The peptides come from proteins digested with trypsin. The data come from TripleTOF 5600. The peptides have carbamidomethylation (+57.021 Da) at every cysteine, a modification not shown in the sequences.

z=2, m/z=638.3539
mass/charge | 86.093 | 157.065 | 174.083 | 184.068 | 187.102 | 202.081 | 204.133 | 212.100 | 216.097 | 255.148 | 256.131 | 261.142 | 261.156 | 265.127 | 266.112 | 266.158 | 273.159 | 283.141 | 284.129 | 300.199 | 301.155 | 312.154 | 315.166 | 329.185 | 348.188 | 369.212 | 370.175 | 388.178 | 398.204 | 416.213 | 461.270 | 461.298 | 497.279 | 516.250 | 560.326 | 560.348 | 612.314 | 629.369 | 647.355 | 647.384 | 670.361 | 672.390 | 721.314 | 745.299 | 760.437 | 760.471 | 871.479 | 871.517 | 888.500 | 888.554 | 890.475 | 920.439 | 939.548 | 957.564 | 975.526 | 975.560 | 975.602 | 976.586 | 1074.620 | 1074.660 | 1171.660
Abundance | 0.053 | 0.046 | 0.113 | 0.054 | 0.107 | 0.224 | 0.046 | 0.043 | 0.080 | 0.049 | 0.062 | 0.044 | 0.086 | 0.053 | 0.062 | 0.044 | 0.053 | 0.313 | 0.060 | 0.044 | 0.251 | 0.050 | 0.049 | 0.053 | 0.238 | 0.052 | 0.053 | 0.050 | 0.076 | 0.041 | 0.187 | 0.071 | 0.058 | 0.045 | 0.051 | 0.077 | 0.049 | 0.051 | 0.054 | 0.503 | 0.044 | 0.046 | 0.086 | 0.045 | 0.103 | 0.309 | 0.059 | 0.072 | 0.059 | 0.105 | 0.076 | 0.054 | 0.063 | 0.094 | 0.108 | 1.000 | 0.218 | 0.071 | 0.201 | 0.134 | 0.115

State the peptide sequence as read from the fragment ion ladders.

The precursor is at m/z 638.3539, its charge is 2+, and its neutral mass is 1274.693 Da.

Stepping through the y ions from the C-terminus, beginning from water plus a proton (19.018):
y2 204.133: +185.115 = a gap that fits G + K (order open)
y3 261.156: +57.023 = G
y4 348.188: +87.032 = S
y5 461.270: +113.082 = L/I
y6 560.348: +99.078 = V
y7 647.384: +87.036 = S
y8 760.471: +113.087 = L/I
y10 975.560: +215.089 = a gap that fits N + T, or Q + S (order open)
y11 1074.620: +99.060 = V
Intact peptide (MH+) less the final y ion: 201.08 = a gap that fits N + S (order open)

Series: b; read from: N-terminus; start: a proton (1.007):
b2 202.081: +201.074 = a gap that fits N + S (order open)
b3 301.155: +99.074 = V
b4 388.178: +87.023 = S
b5 516.250: +128.072 = Q

That gives <gap 201.074>VSQLSVLSG<gap 185.115>; these steps do not settle the rest. Mass does not tell L from I, so L stands for either.

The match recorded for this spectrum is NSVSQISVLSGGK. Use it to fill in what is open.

- NS: calculated 201.075, observed 201.074
- GK: calculated 185.116, observed 185.115
Peptide mass: 1274.683 Da (calculated).

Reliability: almost certain, 99%
Annotation:
975.560  y10
647.384  y7
283.141  b3-H2O
760.471  y8
301.155  b3
348.188  y4
202.081  b2
1074.620  y11
461.270  y5
261.156  y3
216.097  internal SQ
560.348  y6
284.129  b3-NH3
871.479  y9-NH3
888.500  y9
273.159  a3
329.185  internal SQI
370.175  b4-H2O
629.369  y7-H2O
388.178  b4
315.166  internal VSQ
204.133  y2
516.250  b5
416.213  internal SQIS